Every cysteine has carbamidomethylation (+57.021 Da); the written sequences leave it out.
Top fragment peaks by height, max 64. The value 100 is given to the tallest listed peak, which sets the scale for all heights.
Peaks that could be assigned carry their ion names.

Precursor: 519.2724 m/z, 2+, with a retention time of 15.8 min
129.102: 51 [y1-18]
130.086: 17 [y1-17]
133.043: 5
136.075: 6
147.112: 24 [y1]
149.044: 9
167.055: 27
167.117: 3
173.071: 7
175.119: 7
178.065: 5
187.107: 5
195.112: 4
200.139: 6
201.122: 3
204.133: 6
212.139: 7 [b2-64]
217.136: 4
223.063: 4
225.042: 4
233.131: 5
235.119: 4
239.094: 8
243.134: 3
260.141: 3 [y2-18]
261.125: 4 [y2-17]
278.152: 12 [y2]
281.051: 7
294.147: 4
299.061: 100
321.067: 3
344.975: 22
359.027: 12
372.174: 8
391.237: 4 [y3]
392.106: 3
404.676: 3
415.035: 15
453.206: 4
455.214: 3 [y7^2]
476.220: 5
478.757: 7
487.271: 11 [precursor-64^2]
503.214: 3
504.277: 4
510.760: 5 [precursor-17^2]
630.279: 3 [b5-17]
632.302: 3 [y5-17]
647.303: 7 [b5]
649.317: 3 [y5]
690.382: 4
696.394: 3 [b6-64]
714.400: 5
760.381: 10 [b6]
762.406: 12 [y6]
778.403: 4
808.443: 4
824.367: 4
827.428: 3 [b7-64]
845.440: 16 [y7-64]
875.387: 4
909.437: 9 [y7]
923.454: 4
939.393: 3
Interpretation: KM[+15.9949]LEEIMK
Confidence: firm
Modified residues: oxidation on M2 | Formula: C44H80N10O14S2 | Theoretical neutral mass: 1036.5297 Da | From protein: Fibrinogen gamma chain (FGG, P02679) | Protein positions: 114-121 | Organism: Homo sapiens | Order taken from the database: none

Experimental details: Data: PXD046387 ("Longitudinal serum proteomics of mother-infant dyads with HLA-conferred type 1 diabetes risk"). The sample was prepared from Homo sapiens. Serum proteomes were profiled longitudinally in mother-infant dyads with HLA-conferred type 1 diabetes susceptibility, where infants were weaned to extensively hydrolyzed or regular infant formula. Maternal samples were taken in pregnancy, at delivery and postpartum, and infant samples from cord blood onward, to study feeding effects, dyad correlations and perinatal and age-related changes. Experimental condition: material: cord blood serum; clinical group: HLA-conferred type 1 diabetes risk; time: birth. The proteins underwent trypsin digestion. How were the spectra acquired? On Q Exactive HF, using HCD.